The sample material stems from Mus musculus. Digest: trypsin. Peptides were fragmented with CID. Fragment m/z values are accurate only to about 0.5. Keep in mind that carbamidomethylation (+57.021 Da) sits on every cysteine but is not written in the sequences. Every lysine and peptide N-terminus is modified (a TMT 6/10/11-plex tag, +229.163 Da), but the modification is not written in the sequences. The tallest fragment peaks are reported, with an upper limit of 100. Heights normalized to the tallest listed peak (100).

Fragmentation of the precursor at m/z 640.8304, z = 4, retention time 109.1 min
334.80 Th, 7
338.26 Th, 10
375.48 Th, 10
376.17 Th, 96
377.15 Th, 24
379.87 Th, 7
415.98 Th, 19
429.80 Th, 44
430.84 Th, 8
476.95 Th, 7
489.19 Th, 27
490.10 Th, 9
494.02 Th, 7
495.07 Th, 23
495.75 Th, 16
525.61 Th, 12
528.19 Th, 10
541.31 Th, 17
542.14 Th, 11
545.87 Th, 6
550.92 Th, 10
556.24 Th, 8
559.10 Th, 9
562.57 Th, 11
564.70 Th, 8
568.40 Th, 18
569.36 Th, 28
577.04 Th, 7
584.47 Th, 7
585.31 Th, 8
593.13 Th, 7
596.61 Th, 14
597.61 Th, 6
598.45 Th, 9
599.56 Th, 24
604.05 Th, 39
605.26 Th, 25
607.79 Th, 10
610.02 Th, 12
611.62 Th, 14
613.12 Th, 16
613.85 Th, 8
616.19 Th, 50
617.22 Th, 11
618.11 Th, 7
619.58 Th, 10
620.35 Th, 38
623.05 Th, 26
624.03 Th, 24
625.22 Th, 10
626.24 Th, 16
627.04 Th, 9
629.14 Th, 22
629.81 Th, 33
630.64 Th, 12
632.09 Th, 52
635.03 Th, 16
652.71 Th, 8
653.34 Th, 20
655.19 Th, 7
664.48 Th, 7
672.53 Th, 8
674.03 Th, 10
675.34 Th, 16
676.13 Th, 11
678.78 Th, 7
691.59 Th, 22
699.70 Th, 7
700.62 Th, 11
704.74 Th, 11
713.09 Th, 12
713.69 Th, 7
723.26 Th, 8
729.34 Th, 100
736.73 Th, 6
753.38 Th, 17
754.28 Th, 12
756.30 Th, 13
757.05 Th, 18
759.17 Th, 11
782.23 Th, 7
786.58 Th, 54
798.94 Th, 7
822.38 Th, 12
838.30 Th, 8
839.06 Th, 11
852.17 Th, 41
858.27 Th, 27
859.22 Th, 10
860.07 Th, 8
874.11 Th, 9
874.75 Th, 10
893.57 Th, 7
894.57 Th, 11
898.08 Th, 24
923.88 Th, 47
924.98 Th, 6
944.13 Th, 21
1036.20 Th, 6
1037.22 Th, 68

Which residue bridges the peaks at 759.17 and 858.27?
Here the gap is 99.10, a match for valine (V) with its residue mass of 99.07.

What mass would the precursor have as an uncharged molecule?
A neutral mass of 2559.292 Da follows from (m/z − 1.00728) × 4.

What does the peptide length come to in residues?
18 amino acid residues.

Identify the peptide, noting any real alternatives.
LAQCGVMFDFLDCVADLK
P(correct): 99%
Alternative assignments: none

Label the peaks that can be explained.
376.17  y1
377.15  y1 iso1
429.80  b6^2
489.19  y2
490.10  y2 iso1
604.05  y3
626.24  b9^2
655.19  y9^2
675.34  y4
699.70  b10^2
756.30  b11^2 or y5-H2O
759.17  b5
786.58  y11^2
852.17  y12^2
858.27  b6
859.22  b6 iso1

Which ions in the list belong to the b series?
b5, b6, b9 and b10.

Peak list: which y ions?
y1, y2, y3, y4, y9, y11 and y12.

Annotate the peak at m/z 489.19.
Ion y2 is the peak at m/z 489.19: the last 2 residues (LK), charge 1+.